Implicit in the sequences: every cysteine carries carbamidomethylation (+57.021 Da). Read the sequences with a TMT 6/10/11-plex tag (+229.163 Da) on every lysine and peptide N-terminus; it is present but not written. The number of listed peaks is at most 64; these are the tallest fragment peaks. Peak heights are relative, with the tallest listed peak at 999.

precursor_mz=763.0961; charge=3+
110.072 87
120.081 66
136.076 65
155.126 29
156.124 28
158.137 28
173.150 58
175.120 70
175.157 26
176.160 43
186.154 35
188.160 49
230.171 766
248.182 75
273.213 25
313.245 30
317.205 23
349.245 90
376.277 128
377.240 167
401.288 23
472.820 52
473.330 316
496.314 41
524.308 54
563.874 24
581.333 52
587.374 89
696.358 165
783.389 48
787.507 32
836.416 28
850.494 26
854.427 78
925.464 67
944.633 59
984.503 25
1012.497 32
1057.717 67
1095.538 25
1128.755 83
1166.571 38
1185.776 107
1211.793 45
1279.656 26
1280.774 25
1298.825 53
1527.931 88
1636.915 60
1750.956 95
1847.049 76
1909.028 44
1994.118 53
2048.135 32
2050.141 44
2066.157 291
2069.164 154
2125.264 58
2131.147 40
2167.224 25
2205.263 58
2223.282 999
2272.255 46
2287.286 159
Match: FFGDSAASM[Oxidation]AIKNPK (99%)
PTMs: oxidation on M9; Elemental formula: C95[13C]12H170N21[15N]3O28S; Monoisotopic mass: 2286.2651 Da; Backbone bonds with an ion: 14 of 14; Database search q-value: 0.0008; Protein: Hypoxia up-regulated protein 1 (HYOU1, Q9Y4L1); Organism: Homo sapiens; Order not fixed by the main ion series: none
Annotation: 120.081 [immonium F] | 230.171 [cleaved tag] | 349.245 [a1] | 376.277 [y1] | 377.240 [b1] | 472.820 [y4²⁺] | 473.330 [y2] | 496.314 [a2] | 524.308 [b2] | 581.333 [b3] | 587.374 [y3] | 696.358 [b4] | 783.389 [b5] | 836.416 [b6-H2O] | 854.427 [b6] | 925.464 [b7] | 944.633 [y4] | 984.503 [a8] | 1012.497 [b8] | 1057.717 [y5] | 1095.538 [b9-CH4SO] | 1128.755 [y6] | 1166.571 [b10-CH4SO] | 1211.793 [y7-CH4SO] | 1279.656 [b11-CH4SO] | 1298.825 [y8-CH4SO] | 1527.931 [y11-CH4SO] | 1636.915 [b12-CH4SO] | 1750.956 [b13-CH4SO] | 1847.049 [y14-CH4SO] | 2287.286 [p]

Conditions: The material is from Homo sapiens. Experimental condition: strain: iPSC line with NKX2-1 GFP and SFTPC tdTomato reporters; material: iPSC-derived alveolar epithelial type 2 cells; genotype: doxycycline-inducible KRAS G12D in AAVS1; extract: whole proteome; tmt mix: doxycycline vs vehicle. Cleaved with trypsin. The data come from Q Exactive HF-X. Peaks come from MaxQuant's processed lists, in which most multiply charged fragments are given as 1+.